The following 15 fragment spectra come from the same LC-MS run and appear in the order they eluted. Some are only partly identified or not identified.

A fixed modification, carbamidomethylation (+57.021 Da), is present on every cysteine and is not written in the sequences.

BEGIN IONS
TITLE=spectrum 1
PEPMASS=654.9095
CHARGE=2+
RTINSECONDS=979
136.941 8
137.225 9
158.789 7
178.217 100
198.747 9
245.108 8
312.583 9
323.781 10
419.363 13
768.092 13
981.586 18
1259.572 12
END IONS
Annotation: 981.586 (y9)
First choice: AKKPAGAAKK(gg)PK (25%) / AKKPAGAAK(gg)KPK (25%) / AKKPAGAAKKPK(gg) (5%) / none of these (45%)

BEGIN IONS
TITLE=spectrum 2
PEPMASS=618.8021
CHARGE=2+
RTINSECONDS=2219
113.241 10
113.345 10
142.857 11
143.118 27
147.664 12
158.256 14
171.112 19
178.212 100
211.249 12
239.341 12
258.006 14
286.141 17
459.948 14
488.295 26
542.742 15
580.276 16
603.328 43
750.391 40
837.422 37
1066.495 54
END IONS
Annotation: 488.295 (y3) | 603.328 (y4) | 750.391 (y5) | 837.422 (y6) | 1066.495 (y8) | 171.112 (b2) | 286.141 (b3) | 143.118 (a2)
First choice: VADNSFDAK(gg)R (99%)

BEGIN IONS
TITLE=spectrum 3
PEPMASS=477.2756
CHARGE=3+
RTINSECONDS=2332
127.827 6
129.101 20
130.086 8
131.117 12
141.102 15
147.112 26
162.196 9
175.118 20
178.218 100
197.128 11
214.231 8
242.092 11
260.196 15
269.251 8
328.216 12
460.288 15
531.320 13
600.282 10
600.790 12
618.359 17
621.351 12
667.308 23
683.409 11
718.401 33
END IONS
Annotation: 175.118 (y1) | 460.288 (y4) | 531.320 (y5) | 618.359 (y6) | 683.409 (b6)
First choice: KK(gg)AAGLESAATIR (80%) / K(gg)KAAGLESAATIR (10%)

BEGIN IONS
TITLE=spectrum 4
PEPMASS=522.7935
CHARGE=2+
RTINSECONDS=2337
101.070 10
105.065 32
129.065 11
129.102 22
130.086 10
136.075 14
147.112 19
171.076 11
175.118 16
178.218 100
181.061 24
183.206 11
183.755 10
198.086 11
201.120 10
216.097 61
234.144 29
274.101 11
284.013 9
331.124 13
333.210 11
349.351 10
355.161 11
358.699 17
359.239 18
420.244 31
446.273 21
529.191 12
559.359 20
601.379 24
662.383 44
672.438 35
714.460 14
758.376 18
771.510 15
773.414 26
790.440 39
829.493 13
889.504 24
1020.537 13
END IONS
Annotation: 175.118 (y1) | 359.239 (y3) | 601.379 (y4) | 714.460 (y5) | 829.493 (y6) | 129.065 (b2) | 216.097 (b3) | 331.124 (b4) | 198.086 (b3-H2O) | 101.070 (a2)
First choice: AGSDLK(gg)ALR (99%)

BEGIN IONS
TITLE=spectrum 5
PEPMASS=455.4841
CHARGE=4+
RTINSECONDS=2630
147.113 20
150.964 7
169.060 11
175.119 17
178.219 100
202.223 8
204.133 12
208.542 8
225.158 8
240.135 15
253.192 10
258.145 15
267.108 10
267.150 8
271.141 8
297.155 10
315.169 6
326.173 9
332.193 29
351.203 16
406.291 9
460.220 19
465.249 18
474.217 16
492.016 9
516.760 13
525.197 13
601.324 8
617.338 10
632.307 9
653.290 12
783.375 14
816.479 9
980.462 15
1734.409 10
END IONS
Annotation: 147.113 (y1) | 332.193 (y3) | 267.108 (b2) | 525.197 (b4) | 653.290 (b5) | 474.217 (b7(2+)) | 258.145 (y2-NH3) | 315.169 (y3-NH3)
First choice: HEEEKFFLNAK(gg)GQK (90%)

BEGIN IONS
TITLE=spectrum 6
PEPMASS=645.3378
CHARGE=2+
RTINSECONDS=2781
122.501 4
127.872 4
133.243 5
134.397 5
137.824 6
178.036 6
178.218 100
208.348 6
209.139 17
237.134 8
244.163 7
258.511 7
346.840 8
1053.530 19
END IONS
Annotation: 1053.530 (y8) | 237.134 (b2) | 209.139 (a2)
First choice: HVSDLK(gg)FAMK (55%) / HVSDLKFAMK(gg) (5%) / none of these (40%)

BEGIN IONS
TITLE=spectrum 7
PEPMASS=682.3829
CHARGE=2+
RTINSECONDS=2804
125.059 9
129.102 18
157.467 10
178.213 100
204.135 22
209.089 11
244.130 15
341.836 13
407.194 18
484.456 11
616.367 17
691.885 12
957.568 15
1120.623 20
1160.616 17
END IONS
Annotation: 204.135 (y2) | 616.367 (y6) | 957.568 (y8) | 1120.623 (y9) | 244.130 (b2) | 407.194 (b3) | 1160.616 (b9) | 129.102 (y1-H2O)
First choice: DKYVK(gg)GLIEGK (90%)

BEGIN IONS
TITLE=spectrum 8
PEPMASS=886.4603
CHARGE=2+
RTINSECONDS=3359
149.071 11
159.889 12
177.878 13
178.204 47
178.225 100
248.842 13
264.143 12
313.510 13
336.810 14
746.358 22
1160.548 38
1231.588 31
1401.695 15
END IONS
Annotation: 746.358 (y6) | 1160.548 (y9) | 1231.588 (y10) | 1401.695 (y12)
First choice: VTVAGLAGK(gg)DPVQCSR (90%)

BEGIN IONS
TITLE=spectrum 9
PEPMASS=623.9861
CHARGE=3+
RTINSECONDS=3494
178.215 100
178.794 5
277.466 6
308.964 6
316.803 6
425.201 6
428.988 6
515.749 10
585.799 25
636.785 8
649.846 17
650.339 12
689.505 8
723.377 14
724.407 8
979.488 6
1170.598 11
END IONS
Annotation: 1170.598 (y9) | 585.799 (y9(2+)) | 649.846 (y10(2+)) | 723.377 (y11(2+)) | 425.201 (b4) | 979.488 (b9-NH3)
First choice: (pyro)-QEALFKPQAK(gg)DDINR (60%) / none of these (40%)

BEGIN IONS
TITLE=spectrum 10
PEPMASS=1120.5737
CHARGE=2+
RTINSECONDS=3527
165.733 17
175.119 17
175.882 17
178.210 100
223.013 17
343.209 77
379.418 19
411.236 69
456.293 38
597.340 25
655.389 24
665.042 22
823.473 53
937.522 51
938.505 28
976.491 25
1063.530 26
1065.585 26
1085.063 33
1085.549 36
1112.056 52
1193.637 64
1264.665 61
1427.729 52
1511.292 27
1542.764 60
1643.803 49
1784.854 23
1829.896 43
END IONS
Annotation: 175.119 (y1) | 343.209 (y3) | 456.293 (y4) | 655.389 (y6) | 823.473 (y8) | 937.522 (y9) | 1065.585 (y10) | 1193.637 (y11) | 1264.665 (y12) | 1427.729 (y13) | 1542.764 (y14) | 1643.803 (y15) | 1829.896 (y17) | 1085.063 (y19(2+)) | 411.236 (b3) | 597.340 (b5) | 976.491 (b8) | 1784.854 (b16) | 1112.056 (p-NH3(2+))
First choice: APK(gg)SVTDYAQQNPAAQIPAR (99%)

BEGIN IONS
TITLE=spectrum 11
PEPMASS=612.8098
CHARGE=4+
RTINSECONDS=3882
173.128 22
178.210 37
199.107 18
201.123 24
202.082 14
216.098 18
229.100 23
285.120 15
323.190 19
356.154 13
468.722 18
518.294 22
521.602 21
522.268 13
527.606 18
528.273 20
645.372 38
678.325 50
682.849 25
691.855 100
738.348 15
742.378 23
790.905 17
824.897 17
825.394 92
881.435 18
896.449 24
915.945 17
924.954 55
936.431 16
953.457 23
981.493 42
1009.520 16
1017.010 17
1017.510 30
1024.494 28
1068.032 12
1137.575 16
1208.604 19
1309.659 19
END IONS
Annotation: 518.294 (y3) | 678.325 (y4) | 825.394 (y5) | 953.457 (y6) | 1024.494 (y7) | 1137.575 (y8) | 1208.604 (y9) | 1309.659 (y10) | 824.897 (y13(2+)) | 881.435 (y14(2+)) | 924.954 (y15(2+)) | 981.493 (y16(2+)) | 1017.010 (y17(2+)) | 201.123 (b2) | 936.431 (y6-NH3) | 468.722 (y6-NH3(2+)) | 915.945 (y15-H2O(2+)) | 173.128 (a2) | 202.082 (int SN) | 216.098 (int NT) | 1017.510 (y17(2+) iso1)
First choice: ISNTAISISDHTALAQFCK(gg)EK (99%)

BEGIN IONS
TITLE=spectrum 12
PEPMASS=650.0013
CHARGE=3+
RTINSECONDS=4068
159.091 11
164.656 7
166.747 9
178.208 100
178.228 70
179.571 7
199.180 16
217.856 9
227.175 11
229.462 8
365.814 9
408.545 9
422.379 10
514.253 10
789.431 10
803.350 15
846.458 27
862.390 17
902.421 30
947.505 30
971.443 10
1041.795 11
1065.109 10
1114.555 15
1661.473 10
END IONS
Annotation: 789.431 (y7) | 846.458 (y8) | 947.505 (y9) | 803.350 (b6) | 902.421 (b7)
First choice: K(gg)ENSETVVTGSLDDLVK (90%)

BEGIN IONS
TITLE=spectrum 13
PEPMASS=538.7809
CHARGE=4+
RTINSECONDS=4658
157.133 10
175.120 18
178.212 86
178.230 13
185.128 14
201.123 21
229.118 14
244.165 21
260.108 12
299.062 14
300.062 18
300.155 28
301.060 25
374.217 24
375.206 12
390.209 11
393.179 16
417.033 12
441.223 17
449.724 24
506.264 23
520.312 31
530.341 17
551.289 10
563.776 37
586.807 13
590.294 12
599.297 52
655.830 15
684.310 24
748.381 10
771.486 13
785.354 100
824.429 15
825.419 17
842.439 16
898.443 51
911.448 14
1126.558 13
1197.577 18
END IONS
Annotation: 175.120 (y1) | 441.223 (y3) | 684.310 (y5) | 785.354 (y6) | 393.179 (y6(2+)) | 898.443 (y7) | 449.724 (y7(2+)) | 300.155 (y7(3+)) | 506.264 (y8(2+)) | 1126.558 (y9) | 563.776 (y9(2+)) | 1197.577 (y10) | 599.297 (y10(2+)) | 655.830 (y11(2+)) | 842.439 (b7) | 590.294 (y10-H2O(2+)) | 824.429 (b7-H2O) | 825.419 (b7-NH3) | 157.133 (int AL-CO) | 185.128 (int AL) | 201.123 (int LS) | 229.118 (int DL)
First choice: QEK(gg)ALSAIADLLTNEHER (99%)

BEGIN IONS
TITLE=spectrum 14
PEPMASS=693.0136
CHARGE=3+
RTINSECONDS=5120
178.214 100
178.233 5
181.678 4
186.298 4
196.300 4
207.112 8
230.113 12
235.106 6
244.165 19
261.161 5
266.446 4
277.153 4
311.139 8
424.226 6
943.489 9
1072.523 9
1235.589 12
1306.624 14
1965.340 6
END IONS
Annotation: 244.165 (y2) | 943.489 (y7) | 1072.523 (y8) | 1235.589 (y9) | 1306.624 (y10) | 235.106 (b2) | 207.112 (a2) | 424.226 (int LYF)
First choice: FSLYFLAYEDK(gg)NDIPK (90%)

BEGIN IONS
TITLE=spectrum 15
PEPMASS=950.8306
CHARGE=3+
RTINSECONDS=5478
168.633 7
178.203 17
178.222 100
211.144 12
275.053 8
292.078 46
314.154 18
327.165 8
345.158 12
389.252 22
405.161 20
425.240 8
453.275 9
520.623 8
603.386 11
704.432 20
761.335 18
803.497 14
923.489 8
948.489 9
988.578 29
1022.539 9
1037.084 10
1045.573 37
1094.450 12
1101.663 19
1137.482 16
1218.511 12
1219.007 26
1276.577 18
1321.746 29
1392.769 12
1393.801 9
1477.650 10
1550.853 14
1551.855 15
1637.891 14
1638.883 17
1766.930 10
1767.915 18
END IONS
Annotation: 389.252 (y2) | 603.386 (y4) | 704.432 (y5) | 803.497 (y6) | 988.578 (y8) | 1101.663 (y9) | 1321.746 (y11) | 1392.769 (y12) | 1550.853 (y14) | 1637.891 (y15) | 1766.930 (y16) | 1045.573 (y19(2+)) | 292.078 (b2) | 405.161 (b3) | 761.335 (b7) | 211.144 (int PL) | 345.158 (int CLA) | 425.240 (int DVPL) | 1551.855 (y14 iso1) | 1638.883 (y15 iso1)
First choice: MCLAADVPLIESGTAGYLGQVTTIK(gg)K (98%)

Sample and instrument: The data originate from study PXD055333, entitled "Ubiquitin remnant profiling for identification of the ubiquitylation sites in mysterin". Sample: Homo sapiens. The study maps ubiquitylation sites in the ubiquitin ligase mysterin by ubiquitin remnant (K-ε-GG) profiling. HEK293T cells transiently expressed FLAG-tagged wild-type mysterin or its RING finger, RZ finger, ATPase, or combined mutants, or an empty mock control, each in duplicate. The sample: strain: HEK293T; material: cells; genotype: mysterin ATPase mutant (K2426A/K2775A) overexpression; extract: K-ε-GG ubiquitin remnant peptide enrichment. Proteolysis was carried out with trypsin. Instrument = Orbitrap Fusion Lumos; fragmentation = HCD.